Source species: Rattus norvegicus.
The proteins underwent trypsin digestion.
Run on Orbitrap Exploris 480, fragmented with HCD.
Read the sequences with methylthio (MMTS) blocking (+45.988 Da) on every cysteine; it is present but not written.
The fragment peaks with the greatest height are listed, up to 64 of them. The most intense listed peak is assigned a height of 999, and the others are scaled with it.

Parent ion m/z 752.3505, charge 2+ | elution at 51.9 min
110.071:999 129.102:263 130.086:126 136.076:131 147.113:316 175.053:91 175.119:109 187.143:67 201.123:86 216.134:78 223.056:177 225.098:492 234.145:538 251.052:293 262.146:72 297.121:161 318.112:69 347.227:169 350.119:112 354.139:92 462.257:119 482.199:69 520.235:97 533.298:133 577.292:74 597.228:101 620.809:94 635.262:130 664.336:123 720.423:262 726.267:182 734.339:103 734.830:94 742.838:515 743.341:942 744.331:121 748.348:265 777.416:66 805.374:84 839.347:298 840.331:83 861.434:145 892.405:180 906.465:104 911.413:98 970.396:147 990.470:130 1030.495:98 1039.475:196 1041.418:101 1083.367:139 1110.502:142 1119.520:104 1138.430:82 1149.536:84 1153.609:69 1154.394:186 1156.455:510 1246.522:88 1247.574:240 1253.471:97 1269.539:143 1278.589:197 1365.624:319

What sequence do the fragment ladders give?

A neutral mass of 1502.686 Da follows from the precursor at m/z 752.3505 with charge 2+.

y ions read from the C-terminal end; the starting point is water plus a proton (19.018):
y1 175.119: +156.101 = R
y 520.235: +345.116 = an unresolved gap
y 635.262: +115.027 = D
y 748.348: +113.086 = L/I
y 861.434: +113.086 = L/I
y 990.470: +129.036 = E
y 1119.520: +129.050 = E
y 1247.574: +128.054 = perhaps Q, or A + G (order unknown)
From the last y ion to the whole peptide (MH+): 256.12 = a gap consistent with Q + Q

Result: <gap 256.12><gap 128.054>EELLD<gap 345.116>R, incomplete where a mass is shown. L stands for leucine or isoleucine, which have the same mass.

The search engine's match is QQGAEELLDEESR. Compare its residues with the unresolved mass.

The gap of 256.12 is QQ, calculated 256.117.
The gap of 128.054 is GA, calculated 128.059.
The gap of 345.116 is EES, calculated 345.117.
Calculated mass 1502.685 Da; observed 1502.686 Da.

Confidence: near certain
Assigned peaks: y1 175.119, b3-NH3 297.121, y4 520.235, y5 635.262, p-H2O++ 743.341, y6 748.348, y7 861.434, y8 990.470, y9 1119.520, y11 1247.574
Another precursor seems to contribute: HSEQDELMADISK [z=2] - y1 147.113, b2 225.098, y2 234.145, y3 347.227, b3 354.139, y4 462.257, b4 482.199, b5 597.228, y6 664.336, b6 726.267, y7 777.416, b7 839.347, y8 906.465, b8 970.396, b10 1156.455, b11 1269.539, y11 1278.589, y12 1365.624